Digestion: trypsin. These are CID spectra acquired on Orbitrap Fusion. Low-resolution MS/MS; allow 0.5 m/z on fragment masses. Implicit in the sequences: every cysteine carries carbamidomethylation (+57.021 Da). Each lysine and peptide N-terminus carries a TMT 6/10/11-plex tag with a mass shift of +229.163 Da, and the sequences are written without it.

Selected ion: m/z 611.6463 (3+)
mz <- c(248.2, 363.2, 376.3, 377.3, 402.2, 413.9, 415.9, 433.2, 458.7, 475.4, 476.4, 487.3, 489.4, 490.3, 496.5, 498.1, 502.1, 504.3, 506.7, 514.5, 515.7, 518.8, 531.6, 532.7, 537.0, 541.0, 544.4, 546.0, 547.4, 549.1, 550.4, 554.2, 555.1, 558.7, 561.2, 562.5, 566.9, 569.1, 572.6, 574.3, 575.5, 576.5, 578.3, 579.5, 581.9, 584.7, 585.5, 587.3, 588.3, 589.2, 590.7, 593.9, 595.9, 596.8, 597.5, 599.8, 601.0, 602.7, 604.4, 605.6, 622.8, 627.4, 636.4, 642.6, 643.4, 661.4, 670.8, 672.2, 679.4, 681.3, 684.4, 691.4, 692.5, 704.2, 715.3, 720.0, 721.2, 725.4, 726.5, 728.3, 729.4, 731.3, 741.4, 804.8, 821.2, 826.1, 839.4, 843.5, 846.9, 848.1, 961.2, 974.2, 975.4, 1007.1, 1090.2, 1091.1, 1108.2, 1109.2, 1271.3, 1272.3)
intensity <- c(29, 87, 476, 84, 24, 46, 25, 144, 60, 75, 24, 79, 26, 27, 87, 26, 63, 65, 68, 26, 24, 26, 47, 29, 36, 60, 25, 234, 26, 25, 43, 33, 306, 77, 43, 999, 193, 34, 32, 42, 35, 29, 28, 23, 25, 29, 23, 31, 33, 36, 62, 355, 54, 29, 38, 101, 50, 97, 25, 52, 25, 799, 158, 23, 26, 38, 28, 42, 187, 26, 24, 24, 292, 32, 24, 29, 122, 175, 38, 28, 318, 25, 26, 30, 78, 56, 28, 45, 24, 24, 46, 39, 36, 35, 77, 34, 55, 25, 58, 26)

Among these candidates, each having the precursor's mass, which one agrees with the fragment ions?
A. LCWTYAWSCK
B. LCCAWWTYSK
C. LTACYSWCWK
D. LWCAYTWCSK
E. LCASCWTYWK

Result: E, LCASCWTYWK.

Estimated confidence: high
Peak labels: 363.2: y3++, 376.3: y1, 377.3: y1 isotope, 546.0: b7-H2O++, 555.1: b7++, 562.5: y2, 574.3: b3, 627.4: b8-H2O++, 636.4: b8++, 661.4: b4, 725.4: y3, 726.5: y3 isotope, 729.4: b9++